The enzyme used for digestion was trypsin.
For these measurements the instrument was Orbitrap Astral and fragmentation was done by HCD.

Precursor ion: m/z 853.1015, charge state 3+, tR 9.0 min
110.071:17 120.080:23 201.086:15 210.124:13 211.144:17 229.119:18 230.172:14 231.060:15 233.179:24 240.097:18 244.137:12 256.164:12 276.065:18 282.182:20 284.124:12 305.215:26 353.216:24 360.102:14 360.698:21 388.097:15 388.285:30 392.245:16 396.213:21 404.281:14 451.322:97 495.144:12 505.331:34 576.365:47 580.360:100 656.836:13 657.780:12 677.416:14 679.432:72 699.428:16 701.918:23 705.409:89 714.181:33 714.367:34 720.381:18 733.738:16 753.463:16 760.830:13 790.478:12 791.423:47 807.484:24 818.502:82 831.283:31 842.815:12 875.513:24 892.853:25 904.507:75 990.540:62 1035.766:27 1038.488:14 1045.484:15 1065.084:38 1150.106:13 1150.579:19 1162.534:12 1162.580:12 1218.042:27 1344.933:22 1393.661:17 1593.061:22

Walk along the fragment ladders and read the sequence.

With a charge of 3+, the precursor at m/z 853.1015 amounts to 2556.283 Da as a neutral molecule.

Beginning at water plus a proton (19.018), read the y ions from the C-terminus:
y1 451.322: +432.304 = K(+304.21)
y2 580.360: +129.038 = E
y3 679.432: +99.072 = V
y4 807.484: +128.052 = Q
Subtracting the last y ion from MH+: 1749.81 = an unresolved gap

b series from the N-terminal end, starting value H+ (1.007):
b1 392.245: +391.238 = S with the terminal +304.21
b2 505.331: +113.086 = L/I
b3 576.365: +71.034 = A
b4 705.409: +129.044 = E
b5 818.502: +113.093 = L/I
b6 875.513: +57.011 = G
b7 990.540: +115.027 = D
b8 1150.579: +160.039 = C(+57.02)
b10 1393.661: +243.082 = a gap consistent with D + Q, or E + N, or G + W

Between the cleavages of b 1393.661 and y 807.484, by the precursor mass: 357.15 = an unresolved gap

Together the steps give [TMTpro]-SLAELGDC[Carbamidomethyl][243.082][357.15]QVEK[TMTpro], with each open stretch written as its mass. Leu and Ile weigh the same, so both are written L.

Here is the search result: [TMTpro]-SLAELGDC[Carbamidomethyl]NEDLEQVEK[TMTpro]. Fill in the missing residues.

The gap of 243.082 is NE, calculated 243.086.
The gap of 357.15 is DLE, calculated 357.154.
Its calculated mass is 2556.287 Da, and the precursor gives 2556.283.

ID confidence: 99%
Fragment ions:
201.086	internal AE
229.119	internal DL
276.065	internal DC[Carbamidomethyl]
305.215	tag ion
392.245	b1
451.322	y1
505.331	b2
576.365	b3
580.360	y2
677.416	a4
679.432	y3
705.409	b4
790.478	y4-NH3
807.484	y4
818.502	b5
875.513	b6
990.540	b7
1150.579	b8
1393.661	b10